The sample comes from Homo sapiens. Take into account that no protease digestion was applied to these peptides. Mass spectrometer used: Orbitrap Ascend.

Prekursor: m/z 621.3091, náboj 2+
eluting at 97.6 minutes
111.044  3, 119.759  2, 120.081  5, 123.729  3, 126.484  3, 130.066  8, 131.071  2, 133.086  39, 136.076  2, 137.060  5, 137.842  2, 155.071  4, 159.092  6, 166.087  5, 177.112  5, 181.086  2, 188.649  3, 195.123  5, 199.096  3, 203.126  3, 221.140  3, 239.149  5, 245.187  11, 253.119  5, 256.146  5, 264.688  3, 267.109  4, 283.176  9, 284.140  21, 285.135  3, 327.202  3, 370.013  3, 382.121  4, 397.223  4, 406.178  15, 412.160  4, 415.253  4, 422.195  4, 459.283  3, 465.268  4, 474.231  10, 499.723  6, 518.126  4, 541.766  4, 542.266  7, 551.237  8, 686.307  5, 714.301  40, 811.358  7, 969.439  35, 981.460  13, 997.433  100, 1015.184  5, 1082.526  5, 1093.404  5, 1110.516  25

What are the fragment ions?
y2+ +IL	245.187
b2+ +FH	285.135
b3+ +H	422.195
b4+ +E	551.237
b5+ +Y	714.301
b6+ +P	811.358
b6++	406.178
b7+ +W	997.433
b8+ +I	1110.516
a5+	686.307
a7+	969.439
a8+	1082.526
internal PW-CO	256.146
internal HE	267.109
internal PW	284.140
internal PWI	397.223
immonium F	120.081
immonium Y	136.076
immonium W	159.092

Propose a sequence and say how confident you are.
#1 FHHEYPWIL: 99%

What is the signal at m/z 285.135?
The ion observed at m/z 285.135 is b2+. It represents the first 2 residues (FH), charge 1+.

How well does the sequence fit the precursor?
Calculation gives m/z 621.3087, hence an error of +0.6 ppm.

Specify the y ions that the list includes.
y2.